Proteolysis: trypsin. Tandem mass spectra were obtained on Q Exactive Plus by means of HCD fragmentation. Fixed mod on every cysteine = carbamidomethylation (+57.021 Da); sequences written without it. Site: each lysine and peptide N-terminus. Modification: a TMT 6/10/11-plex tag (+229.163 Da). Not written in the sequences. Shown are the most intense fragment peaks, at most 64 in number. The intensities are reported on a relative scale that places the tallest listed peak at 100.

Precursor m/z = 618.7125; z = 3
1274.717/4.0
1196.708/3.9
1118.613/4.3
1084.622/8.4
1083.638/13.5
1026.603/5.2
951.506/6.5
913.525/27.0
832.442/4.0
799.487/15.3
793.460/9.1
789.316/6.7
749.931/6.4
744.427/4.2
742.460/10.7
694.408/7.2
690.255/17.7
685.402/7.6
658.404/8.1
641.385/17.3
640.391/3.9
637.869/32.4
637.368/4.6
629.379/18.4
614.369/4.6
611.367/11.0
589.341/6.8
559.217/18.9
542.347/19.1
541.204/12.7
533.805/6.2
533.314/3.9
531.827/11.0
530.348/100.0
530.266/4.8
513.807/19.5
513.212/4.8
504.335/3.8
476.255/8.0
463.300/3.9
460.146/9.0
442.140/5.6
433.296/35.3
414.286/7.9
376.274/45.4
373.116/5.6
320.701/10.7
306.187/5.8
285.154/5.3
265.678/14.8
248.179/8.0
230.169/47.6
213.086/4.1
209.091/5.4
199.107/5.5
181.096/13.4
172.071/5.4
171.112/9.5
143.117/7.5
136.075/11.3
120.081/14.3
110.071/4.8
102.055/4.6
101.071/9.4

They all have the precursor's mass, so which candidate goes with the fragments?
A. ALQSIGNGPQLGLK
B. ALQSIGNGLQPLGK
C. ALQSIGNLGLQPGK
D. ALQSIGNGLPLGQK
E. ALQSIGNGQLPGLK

Candidate C.

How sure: 99%
Ions assigned: 101.07 = Q immonium | 143.12 = int IG-CO | 171.11 = int IG | 172.07 = int GN | 230.17 = intact tag | 265.68 = y3 2+ | 285.15 = int IGN | 376.27 = y1 | 414.29 = b2 | 433.30 = y2 | 530.35 = y3 | 542.35 = b3 | 611.37 = b4-H2O | 629.38 = b4 | 640.39 = y4-H2O | 641.39 = y4-NH3 | 658.40 = y4 | 742.46 = b5 | 799.49 = b6 | 913.53 = b7 | 1026.60 = b8 | 1083.64 = b9 | 1196.71 = b10